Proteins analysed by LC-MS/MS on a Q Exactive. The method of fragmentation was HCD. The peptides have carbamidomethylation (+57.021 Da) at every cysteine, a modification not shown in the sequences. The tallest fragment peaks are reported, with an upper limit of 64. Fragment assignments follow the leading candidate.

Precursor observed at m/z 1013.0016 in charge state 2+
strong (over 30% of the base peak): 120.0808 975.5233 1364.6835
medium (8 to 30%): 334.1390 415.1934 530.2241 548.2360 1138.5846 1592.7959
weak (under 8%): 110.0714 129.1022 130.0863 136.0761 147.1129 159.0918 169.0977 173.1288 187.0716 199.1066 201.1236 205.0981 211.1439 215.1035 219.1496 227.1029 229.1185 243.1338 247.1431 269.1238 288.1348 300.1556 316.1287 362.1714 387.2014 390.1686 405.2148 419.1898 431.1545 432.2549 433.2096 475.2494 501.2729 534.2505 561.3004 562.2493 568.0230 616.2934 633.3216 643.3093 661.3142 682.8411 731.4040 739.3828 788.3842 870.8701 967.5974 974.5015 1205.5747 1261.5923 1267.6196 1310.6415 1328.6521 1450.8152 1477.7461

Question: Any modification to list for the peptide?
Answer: None.

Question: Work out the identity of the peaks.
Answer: 432.2549: y4 | 561.3004: y5 +E | 731.4040: y7 +GL | 975.5233: y9 +PF | 1138.5846: y10 +Y | 1267.6196: y11 +E | 1364.6835: y12 +P | 682.8411: y12^2+ | 1477.7461: y13 +L | 739.3828: y13^2+ | 1592.7959: y14 +D | 187.0716: b2 +EG | 334.1390: b3 +F | 433.2096: b4 +V | 548.2360: b5 +D | 661.3142: b6 +L | 788.3842: y14-NH3^2+ | 316.1287: b3-H2O | 415.1934: b4-H2O | 530.2241: b5-H2O | 643.3093: b6-H2O | 405.2148: a4 | 633.3216: a6 | 199.1066: int(PE-CO) | 201.1236: int(DL-CO) | 205.0981: int(GF) | 211.1439: int(LP) | 215.1035: int(VD) | 219.1496: int(FV-CO) | 227.1029: int(PE) | 229.1185: int(DL) | 243.1338: int(LE) | 247.1431: int(FV) | 300.1556: int(GLE) | 362.1714: int(FVD) | 419.1898: int(GFVD) | 120.0808: immonium F | 136.0761: immonium Y

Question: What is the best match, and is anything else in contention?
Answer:
1) EGFVDLPEYPFGLESRVA - almost certain

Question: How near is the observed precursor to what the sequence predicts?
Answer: A theoretical m/z of 1013.0018 puts the error at -0.2 ppm.

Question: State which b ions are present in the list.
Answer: b2, b3, b4, b5 and b6.

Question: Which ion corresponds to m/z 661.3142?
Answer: The peak at m/z 661.3142 comes from b6, that is, the first 6 residues (EGFVDL), charge 1+.